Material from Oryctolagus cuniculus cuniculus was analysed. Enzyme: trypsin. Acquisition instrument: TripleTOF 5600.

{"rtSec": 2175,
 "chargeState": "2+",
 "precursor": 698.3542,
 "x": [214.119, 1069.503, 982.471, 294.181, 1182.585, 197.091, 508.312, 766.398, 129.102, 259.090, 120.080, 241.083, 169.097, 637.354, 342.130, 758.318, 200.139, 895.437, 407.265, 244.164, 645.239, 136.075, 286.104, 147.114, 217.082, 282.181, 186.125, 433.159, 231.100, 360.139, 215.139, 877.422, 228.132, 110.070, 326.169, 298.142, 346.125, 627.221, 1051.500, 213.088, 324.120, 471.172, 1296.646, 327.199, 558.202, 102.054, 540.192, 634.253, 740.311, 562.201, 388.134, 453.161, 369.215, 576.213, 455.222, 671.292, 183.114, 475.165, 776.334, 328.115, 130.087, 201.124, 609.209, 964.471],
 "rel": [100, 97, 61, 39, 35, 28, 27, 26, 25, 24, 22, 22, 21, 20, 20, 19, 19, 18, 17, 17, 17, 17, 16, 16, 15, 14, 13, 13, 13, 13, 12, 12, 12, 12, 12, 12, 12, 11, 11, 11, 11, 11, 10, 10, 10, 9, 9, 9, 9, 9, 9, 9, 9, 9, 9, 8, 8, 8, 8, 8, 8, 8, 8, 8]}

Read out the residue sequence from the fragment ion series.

Neutral precursor mass: 1394.694 Da, from m/z 698.3542 at charge 2+.

We read the y series from the C-terminus, starting from water plus a proton (19.018):
y1 147.114: +128.096 = K
y2 294.181: +147.067 = F
y3 407.265: +113.084 = L/I
y4 508.312: +101.047 = T
y5 637.354: +129.042 = E
y6 766.398: +129.044 = E
y7 895.437: +129.039 = E
y8 982.471: +87.034 = S
y9 1069.503: +87.032 = S
y10 1182.585: +113.082 = L/I
From: last y ion; to: whole peptide (MH+); difference: 213.12 = a gap consistent with G + R, or N + V

The b ions, taken from the N-terminus, build up from a proton (1.007):
b2 214.119: +213.112 = a gap consistent with G + R, or N + V
b3 327.199: +113.080 = L/I

Reading, N- to C-terminus: {213.112}LSSEEETLFK (unresolved stretches are given as masses). L stands for leucine or isoleucine, which have the same mass.

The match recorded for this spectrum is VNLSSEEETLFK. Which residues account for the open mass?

VN accounts for the 213.112 gap (calc. 213.111).
Its calculated mass is 1394.693 Da, and the precursor gives 1394.694.

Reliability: firm
Ions assigned: 102.054 -> immonium E | 120.080 -> immonium F | 129.102 -> y1-H2O | 130.087 -> y1-NH3 | 147.114 -> y1 | 183.114 -> int. LS-H2O | 186.125 -> a2 | 197.091 -> b2-NH3 | 200.139 -> int. NL-CO | 201.124 -> int. LS | 214.119 -> b2 | 215.139 -> int. TL | 217.082 -> int. SE | 228.132 -> int. NL | 241.083 -> int. EE-H2O | 259.090 -> int. EE | 294.181 -> y2 | 327.199 -> b3 | 328.115 -> int. SEE-H2O | 342.130 -> int. EET-H2O | 346.125 -> int. SEE | 360.139 -> int. EET | 388.134 -> int. EEE | 407.265 -> y3 | 433.159 -> int. SSEE | 475.165 -> int. SEEE | 508.312 -> y4 | 637.354 -> y5 | 766.398 -> y6 | 877.422 -> y7-H2O | 895.437 -> y7 | 982.471 -> y8 | 1051.500 -> y9-H2O | 1069.503 -> y9 | 1182.585 -> y10